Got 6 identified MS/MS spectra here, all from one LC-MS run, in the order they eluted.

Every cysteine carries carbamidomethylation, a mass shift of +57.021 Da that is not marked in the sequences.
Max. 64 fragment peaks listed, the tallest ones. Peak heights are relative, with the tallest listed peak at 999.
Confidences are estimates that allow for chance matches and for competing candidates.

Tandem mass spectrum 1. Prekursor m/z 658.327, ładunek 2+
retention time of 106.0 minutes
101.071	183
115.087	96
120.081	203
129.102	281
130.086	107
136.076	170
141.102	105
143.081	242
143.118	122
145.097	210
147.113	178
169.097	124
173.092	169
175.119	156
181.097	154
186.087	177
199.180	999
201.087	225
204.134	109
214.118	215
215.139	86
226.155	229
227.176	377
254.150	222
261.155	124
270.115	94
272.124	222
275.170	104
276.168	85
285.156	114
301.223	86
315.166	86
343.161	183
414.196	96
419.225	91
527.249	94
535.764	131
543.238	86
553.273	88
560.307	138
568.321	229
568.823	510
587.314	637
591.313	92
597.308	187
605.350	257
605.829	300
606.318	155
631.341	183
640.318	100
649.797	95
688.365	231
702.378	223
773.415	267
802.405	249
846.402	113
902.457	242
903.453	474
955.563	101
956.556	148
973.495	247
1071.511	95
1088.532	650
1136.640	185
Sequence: AAAEAEAAAAAEAAK
Posterior probability: 99%
Matched peaks:
101.071	183 unknown
115.087	96 a2
120.081	203 unknown
129.102	281 y1-H2O
130.086	107 y1-NH3
136.076	170 unknown
141.102	105 unknown
143.081	242 b2
143.118	122 unknown
145.097	210 unknown
147.113	178 y1
169.097	124 unknown
173.092	169 unknown
175.119	156 unknown
181.097	154 unknown
186.087	177 unknown
199.180	999 unknown
201.087	225 unknown
204.134	109 unknown
214.118	215 b3
215.139	86 unknown
226.155	229 unknown
227.176	377 unknown
254.150	222 unknown
261.155	124 unknown
270.115	94 unknown
272.124	222 unknown
275.170	104 unknown
276.168	85 unknown
285.156	114 unknown
301.223	86 unknown
315.166	86 a4
343.161	183 b4
414.196	96 b5
419.225	91 unknown
527.249	94 unknown
535.764	131 unknown
543.238	86 b6
553.273	88 unknown
560.307	138 y6
568.321	229 unknown
568.823	510 unknown
587.314	637 unknown
591.313	92 unknown
597.308	187 unknown
605.350	257 unknown
605.829	300 unknown
606.318	155 unknown
631.341	183 y7
640.318	100 unknown
649.797	95 unknown
688.365	231 unknown
702.378	223 y8
773.415	267 y9
802.405	249 unknown
846.402	113 unknown
902.457	242 y10
903.453	474 unknown
955.563	101 unknown
956.556	148 unknown
973.495	247 y11
1071.511	95 unknown
1088.532	650 unknown
1136.640	185 unknown

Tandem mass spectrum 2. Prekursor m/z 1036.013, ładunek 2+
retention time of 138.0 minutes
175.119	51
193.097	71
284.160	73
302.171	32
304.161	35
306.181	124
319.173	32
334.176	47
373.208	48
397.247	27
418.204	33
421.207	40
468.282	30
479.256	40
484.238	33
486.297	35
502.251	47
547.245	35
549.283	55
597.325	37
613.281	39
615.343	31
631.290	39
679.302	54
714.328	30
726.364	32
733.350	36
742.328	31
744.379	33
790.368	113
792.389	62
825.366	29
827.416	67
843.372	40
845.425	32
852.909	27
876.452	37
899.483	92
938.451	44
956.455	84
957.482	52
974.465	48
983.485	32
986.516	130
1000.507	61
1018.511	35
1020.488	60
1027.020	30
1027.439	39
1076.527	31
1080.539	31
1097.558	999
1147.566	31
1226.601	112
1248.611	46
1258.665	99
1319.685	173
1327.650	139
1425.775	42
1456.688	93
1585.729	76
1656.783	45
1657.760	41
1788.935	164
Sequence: ITSLAEETEPPIGSVENER
Posterior probability: 99%
Matched peaks:
175.119	51 y1
193.097	71 unknown
284.160	73 b3-H2O
302.171	32 b3
304.161	35 y2
306.181	124 unknown
319.173	32 unknown
334.176	47 unknown
373.208	48 internal-TSLA
397.247	27 b4-H2O
418.204	33 y3
421.207	40 unknown
468.282	30 b5-H2O
479.256	40 unknown
484.238	33 unknown
486.297	35 b5
502.251	47 unknown
547.245	35 y4
549.283	55 y10^2+
597.325	37 b6-H2O
613.281	39 unknown
615.343	31 unknown
631.290	39 unknown
679.302	54 unknown
714.328	30 unknown
726.364	32 b7-H2O
733.350	36 y6
742.328	31 unknown
744.379	33 b7
790.368	113 y7
792.389	62 unknown
825.366	29 unknown
827.416	67 b8-H2O
843.372	40 unknown
845.425	32 b8
852.909	27 unknown
876.452	37 unknown
899.483	92 unknown
938.451	44 unknown
956.455	84 b9-H2O
957.482	52 unknown
974.465	48 b9
983.485	32 y9-NH3
986.516	130 unknown
1000.507	61 y9
1018.511	35 unknown
1020.488	60 unknown
1027.020	30 unknown
1027.439	39 unknown
1076.527	31 unknown
1080.539	31 y10-NH3
1097.558	999 y10
1147.566	31 unknown
1226.601	112 y11
1248.611	46 unknown
1258.665	99 unknown
1319.685	173 unknown
1327.650	139 y12
1425.775	42 unknown
1456.688	93 y13
1585.729	76 y14
1656.783	45 y15
1657.760	41 unknown
1788.935	164 unknown

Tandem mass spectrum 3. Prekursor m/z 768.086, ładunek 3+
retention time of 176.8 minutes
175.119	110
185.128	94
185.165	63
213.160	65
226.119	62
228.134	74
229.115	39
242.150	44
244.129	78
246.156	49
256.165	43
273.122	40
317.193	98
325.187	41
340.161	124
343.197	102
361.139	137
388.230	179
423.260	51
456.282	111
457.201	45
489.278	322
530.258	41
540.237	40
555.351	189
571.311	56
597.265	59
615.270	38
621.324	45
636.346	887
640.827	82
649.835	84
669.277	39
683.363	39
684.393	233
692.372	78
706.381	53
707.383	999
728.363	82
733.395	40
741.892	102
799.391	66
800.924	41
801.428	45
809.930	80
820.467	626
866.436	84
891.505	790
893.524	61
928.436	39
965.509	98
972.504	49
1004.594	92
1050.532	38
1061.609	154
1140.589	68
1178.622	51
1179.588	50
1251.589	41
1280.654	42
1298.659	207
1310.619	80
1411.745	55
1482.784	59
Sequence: DKVIVEPTSGNTGIALAFTAAAR
Posterior probability: 99%
Matched peaks:
175.119	110 y1
185.128	94 internal-IA
185.165	63 internal-VI-CO
213.160	65 internal-VI
226.119	62 b2-H2O
228.134	74 unknown
229.115	39 unknown
242.150	44 internal-GIA
244.129	78 b2
246.156	49 y2
256.165	43 internal-ALA
273.122	40 internal-GNT
317.193	98 y3
325.187	41 b3-H2O
340.161	124 unknown
343.197	102 b3
361.139	137 unknown
388.230	179 y4
423.260	51 unknown
456.282	111 b4
457.201	45 internal-PTSGN
489.278	322 y5
530.258	41 unknown
540.237	40 unknown
555.351	189 b5
571.311	56 unknown
597.265	59 unknown
615.270	38 unknown
621.324	45 b12^2+
636.346	887 y6
640.827	82 b13-H2O^2+
649.835	84 b13^2+
669.277	39 unknown
683.363	39 unknown
684.393	233 b6
692.372	78 unknown
706.381	53 b14^2+
707.383	999 y7
728.363	82 unknown
733.395	40 unknown
741.892	102 b15^2+
799.391	66 unknown
800.924	41 y17-H2O^2+
801.428	45 y17-H2O^2+ 13C
809.930	80 y17^2+
820.467	626 y8
866.436	84 unknown
891.505	790 y9
893.524	61 unknown
928.436	39 unknown
965.509	98 unknown
972.504	49 unknown
1004.594	92 y10
1050.532	38 unknown
1061.609	154 y11
1140.589	68 b11
1178.622	51 unknown
1179.588	50 unknown
1251.589	41 unknown
1280.654	42 b13-H2O
1298.659	207 b13
1310.619	80 unknown
1411.745	55 b14
1482.784	59 b15

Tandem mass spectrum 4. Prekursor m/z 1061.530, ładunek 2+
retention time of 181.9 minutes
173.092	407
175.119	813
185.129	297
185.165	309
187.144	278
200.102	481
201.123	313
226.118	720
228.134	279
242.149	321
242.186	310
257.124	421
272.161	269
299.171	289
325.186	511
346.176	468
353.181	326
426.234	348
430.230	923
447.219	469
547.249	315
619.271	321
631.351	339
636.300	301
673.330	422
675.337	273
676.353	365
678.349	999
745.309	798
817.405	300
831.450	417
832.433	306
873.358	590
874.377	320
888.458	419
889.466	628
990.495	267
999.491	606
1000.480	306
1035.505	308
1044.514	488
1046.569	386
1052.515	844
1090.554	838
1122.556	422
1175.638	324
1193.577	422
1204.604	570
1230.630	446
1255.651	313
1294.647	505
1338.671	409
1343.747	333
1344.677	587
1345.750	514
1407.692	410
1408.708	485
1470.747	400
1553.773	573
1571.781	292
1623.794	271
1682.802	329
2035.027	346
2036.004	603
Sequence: QQLESELTASFAGQSDAIAR
Posterior probability: 90%
Matched peaks:
173.092	407 unknown
175.119	813 y1
185.129	297 unknown
185.165	309 unknown
187.144	278 unknown
200.102	481 unknown
201.123	313 unknown
226.118	720 unknown
228.134	279 unknown
242.149	321 unknown
242.186	310 unknown
257.124	421 b2
272.161	269 unknown
299.171	289 unknown
325.186	511 unknown
346.176	468 unknown
353.181	326 b3-NH3
426.234	348 unknown
430.230	923 unknown
447.219	469 unknown
547.249	315 unknown
619.271	321 unknown
631.351	339 unknown
636.300	301 unknown
673.330	422 unknown
675.337	273 unknown
676.353	365 unknown
678.349	999 unknown
745.309	798 unknown
817.405	300 y8
831.450	417 unknown
832.433	306 unknown
873.358	590 unknown
874.377	320 unknown
888.458	419 y9
889.466	628 unknown
990.495	267 unknown
999.491	606 unknown
1000.480	306 b9
1035.505	308 y10
1044.514	488 unknown
1046.569	386 unknown
1052.515	844 prec-H2O^2+
1090.554	838 unknown
1122.556	422 y11
1175.638	324 unknown
1193.577	422 y12
1204.604	570 unknown
1230.630	446 unknown
1255.651	313 unknown
1294.647	505 y13
1338.671	409 unknown
1343.747	333 unknown
1344.677	587 unknown
1345.750	514 unknown
1407.692	410 unknown
1408.708	485 unknown
1470.747	400 unknown
1553.773	573 unknown
1571.781	292 unknown
1623.794	271 y16
1682.802	329 unknown
2035.027	346 unknown
2036.004	603 unknown

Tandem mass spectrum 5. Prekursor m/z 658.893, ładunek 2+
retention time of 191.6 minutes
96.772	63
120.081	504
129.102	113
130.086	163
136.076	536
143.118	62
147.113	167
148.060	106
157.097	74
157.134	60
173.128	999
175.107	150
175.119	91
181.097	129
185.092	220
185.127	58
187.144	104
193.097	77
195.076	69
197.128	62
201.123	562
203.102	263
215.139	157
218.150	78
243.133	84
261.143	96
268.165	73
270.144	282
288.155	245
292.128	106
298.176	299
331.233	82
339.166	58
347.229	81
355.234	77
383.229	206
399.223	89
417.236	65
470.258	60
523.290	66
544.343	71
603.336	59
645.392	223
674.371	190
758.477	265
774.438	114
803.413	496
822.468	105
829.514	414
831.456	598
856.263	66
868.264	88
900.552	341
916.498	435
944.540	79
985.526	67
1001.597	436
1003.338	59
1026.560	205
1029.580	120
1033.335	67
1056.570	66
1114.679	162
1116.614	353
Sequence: TTLTAAITNVLAK
Posterior probability: 99%
Matched peaks:
96.772	63 unknown
120.081	504 unknown
129.102	113 y1-H2O
130.086	163 y1-NH3
136.076	536 unknown
143.118	62 unknown
147.113	167 y1
148.060	106 unknown
157.097	74 unknown
157.134	60 unknown
173.128	999 unknown
175.107	150 a2
175.119	91 unknown
181.097	129 unknown
185.092	220 b2-H2O
185.127	58 unknown
187.144	104 unknown
193.097	77 unknown
195.076	69 unknown
197.128	62 unknown
201.123	562 y2-NH3
203.102	263 b2
215.139	157 unknown
218.150	78 y2
243.133	84 unknown
261.143	96 unknown
268.165	73 unknown
270.144	282 unknown
288.155	245 unknown
292.128	106 unknown
298.176	299 b3-H2O
331.233	82 y3
339.166	58 unknown
347.229	81 unknown
355.234	77 unknown
383.229	206 unknown
399.223	89 b4-H2O
417.236	65 b4
470.258	60 b5-H2O
523.290	66 unknown
544.343	71 y5
603.336	59 unknown
645.392	223 y6
674.371	190 unknown
758.477	265 y7
774.438	114 unknown
803.413	496 unknown
822.468	105 unknown
829.514	414 y8
831.456	598 unknown
856.263	66 unknown
868.264	88 unknown
900.552	341 y9
916.498	435 unknown
944.540	79 unknown
985.526	67 unknown
1001.597	436 y10
1003.338	59 unknown
1026.560	205 unknown
1029.580	120 unknown
1033.335	67 unknown
1056.570	66 unknown
1114.679	162 y11
1116.614	353 unknown

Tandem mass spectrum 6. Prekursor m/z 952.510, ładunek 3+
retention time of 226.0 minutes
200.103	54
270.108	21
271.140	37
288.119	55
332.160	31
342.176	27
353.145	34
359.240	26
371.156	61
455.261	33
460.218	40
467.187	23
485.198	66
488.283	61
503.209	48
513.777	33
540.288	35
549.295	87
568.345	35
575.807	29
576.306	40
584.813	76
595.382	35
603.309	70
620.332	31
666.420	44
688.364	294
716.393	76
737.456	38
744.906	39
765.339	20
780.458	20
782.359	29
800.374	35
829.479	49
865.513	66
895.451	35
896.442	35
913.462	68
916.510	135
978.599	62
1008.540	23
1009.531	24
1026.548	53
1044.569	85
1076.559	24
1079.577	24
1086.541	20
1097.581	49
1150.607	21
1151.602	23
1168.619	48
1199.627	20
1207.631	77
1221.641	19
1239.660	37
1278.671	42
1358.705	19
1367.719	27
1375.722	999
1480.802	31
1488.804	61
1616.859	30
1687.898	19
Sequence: DATTNPSLILAAAQIPAYQSLIDEALR
Posterior probability: 99%
Matched peaks:
200.103	54 internal-AQ
270.108	21 b3-H2O
271.140	37 internal-AAQ
288.119	55 b3
332.160	31 internal-PAY
342.176	27 internal-AAAQ
353.145	34 unknown
359.240	26 y3
371.156	61 b4-H2O
455.261	33 unknown
460.218	40 internal-PAYQ
467.187	23 unknown
485.198	66 b5-H2O
488.283	61 y4
503.209	48 b5
513.777	33 y9-H2O^2+
540.288	35 unknown
549.295	87 unknown
568.345	35 unknown
575.807	29 unknown
576.306	40 unknown
584.813	76 unknown
595.382	35 internal-PSLILA
603.309	70 y5
620.332	31 unknown
666.420	44 unknown
688.364	294 y12^2+
716.393	76 y6
737.456	38 unknown
744.906	39 y13^2+
765.339	20 unknown
780.458	20 unknown
782.359	29 unknown
800.374	35 b8
829.479	49 y7
865.513	66 unknown
895.451	35 b9-H2O
896.442	35 b9-NH3
913.462	68 b9
916.510	135 y8
978.599	62 unknown
1008.540	23 b10-H2O
1009.531	24 unknown
1026.548	53 b10
1044.569	85 y9
1076.559	24 unknown
1079.577	24 b11-H2O
1086.541	20 unknown
1097.581	49 b11
1150.607	21 b12-H2O
1151.602	23 b12-NH3
1168.619	48 b12
1199.627	20 unknown
1207.631	77 y10
1221.641	19 b13-H2O
1239.660	37 b13
1278.671	42 y11
1358.705	19 y12-NH3
1367.719	27 b14
1375.722	999 y12
1480.802	31 b15
1488.804	61 y13
1616.859	30 y14
1687.898	19 y15

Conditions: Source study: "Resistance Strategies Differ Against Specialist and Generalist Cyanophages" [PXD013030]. Conditions of this sample: organism: Synechococcus; treatment: cyanophage infection. Proteins were proteolysed with trypsin. Spectra were recorded on Q Exactive using HCD fragmentation.